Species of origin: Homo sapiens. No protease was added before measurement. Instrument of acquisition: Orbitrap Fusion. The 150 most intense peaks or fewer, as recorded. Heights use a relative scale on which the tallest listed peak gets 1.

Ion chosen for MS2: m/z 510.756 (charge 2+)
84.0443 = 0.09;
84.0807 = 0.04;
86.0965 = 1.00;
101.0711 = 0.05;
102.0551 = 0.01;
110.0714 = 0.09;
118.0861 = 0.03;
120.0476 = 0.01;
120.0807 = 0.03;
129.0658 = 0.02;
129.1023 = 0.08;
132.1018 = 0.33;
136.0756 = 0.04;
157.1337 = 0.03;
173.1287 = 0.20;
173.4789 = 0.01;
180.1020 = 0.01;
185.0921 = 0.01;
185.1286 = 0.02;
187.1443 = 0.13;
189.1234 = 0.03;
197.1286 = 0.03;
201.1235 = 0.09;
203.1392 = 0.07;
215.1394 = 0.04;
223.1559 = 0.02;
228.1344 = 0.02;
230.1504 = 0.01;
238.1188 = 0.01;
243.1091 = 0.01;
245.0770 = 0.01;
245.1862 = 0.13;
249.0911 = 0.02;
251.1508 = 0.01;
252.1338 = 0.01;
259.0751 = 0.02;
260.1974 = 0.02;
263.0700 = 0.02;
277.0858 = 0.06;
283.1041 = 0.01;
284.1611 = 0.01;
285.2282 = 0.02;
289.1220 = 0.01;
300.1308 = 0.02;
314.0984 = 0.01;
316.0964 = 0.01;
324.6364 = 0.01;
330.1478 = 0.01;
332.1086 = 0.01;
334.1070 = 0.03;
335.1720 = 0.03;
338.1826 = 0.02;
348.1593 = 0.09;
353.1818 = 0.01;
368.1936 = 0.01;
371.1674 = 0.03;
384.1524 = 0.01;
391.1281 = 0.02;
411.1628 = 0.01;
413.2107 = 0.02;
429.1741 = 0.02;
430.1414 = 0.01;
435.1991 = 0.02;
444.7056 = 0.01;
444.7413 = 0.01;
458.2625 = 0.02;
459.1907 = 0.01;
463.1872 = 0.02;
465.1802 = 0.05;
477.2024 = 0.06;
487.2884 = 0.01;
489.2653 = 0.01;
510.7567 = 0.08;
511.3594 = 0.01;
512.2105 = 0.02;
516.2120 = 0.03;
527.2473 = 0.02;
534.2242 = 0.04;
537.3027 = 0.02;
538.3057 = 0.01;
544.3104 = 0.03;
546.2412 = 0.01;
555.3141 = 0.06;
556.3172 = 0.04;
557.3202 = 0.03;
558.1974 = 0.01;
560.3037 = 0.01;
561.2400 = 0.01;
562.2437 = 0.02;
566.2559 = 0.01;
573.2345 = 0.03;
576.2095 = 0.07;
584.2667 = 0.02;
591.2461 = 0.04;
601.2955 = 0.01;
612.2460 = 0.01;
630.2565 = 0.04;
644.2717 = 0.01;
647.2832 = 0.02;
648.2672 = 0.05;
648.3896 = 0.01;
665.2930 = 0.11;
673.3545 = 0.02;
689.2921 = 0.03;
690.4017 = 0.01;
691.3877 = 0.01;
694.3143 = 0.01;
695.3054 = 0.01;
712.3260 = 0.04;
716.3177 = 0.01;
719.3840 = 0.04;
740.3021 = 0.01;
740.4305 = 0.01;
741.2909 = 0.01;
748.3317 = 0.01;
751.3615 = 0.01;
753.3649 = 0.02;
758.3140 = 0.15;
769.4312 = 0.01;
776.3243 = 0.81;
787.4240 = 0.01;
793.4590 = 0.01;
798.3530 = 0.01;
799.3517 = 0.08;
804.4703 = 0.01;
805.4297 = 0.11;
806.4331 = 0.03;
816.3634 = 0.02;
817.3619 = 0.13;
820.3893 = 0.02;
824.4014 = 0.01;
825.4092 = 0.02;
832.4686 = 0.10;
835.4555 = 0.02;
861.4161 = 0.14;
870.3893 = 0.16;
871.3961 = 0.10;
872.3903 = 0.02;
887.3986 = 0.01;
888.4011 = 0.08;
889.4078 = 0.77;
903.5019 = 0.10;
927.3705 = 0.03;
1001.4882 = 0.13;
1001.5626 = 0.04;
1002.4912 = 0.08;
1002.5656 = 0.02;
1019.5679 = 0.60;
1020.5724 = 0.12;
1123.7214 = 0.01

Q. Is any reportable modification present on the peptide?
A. Yes. What should be reported: oxidation on M3.

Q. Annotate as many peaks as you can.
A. 86.0965: imm(L/I), 776.3243: b8, 889.4078: b9, 132.1018: y1, 173.1287: a2, 758.3140: b8-H2O, 861.4161: a9, 245.1862: y2, 84.0443: imm(E-H2O), 201.1235: b2, 348.1593: b3, 510.7567: prec++, 477.2024: b4, 277.0858: int M(ox)E, 101.0711: imm(Q), 648.2672: b7, 630.2565: b7-H2O, 534.2242: b5, 591.2461: b6, 712.3260: b8-CH4SO, 544.3104: y6, 573.2345: b6-H2O, 334.1070: int M(ox)EG, 516.2120: b5-H2O, 300.1308: int GGGQ, 820.3893: y8, 825.4092: b9-CH4SO, 249.0911: int M(ox)E-CO, 259.0751: int M(ox)E-H2O, 673.3545: y7, 584.2667: b7-CH4SO, 391.1281: int M(ox)EGG, 527.2473: b6-CH4SO, 243.1091: int GGQ, 487.2884: y5, 316.0964: int M(ox)EG-H2O, 748.3317: a8, 330.1478: b3-H2O, 284.1611: b3-CH4SO, 459.1907: b4-H2O, 102.0551: imm(E)

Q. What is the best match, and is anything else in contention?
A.
* SIM(ox)EGGGQIL [0.99]

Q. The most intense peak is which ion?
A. Peak m/z 86.0965 -> imm(L/I): the immonium ion of leucine or isoleucine.

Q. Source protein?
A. RNA 3'-terminal phosphate cyclase (RTCA, O00442), residues 11 to 20.

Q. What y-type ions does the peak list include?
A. y1, y2, y5, y6, y7 and y8.

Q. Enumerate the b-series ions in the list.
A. b2, b3, b4, b5, b6, b7, b8 and b9.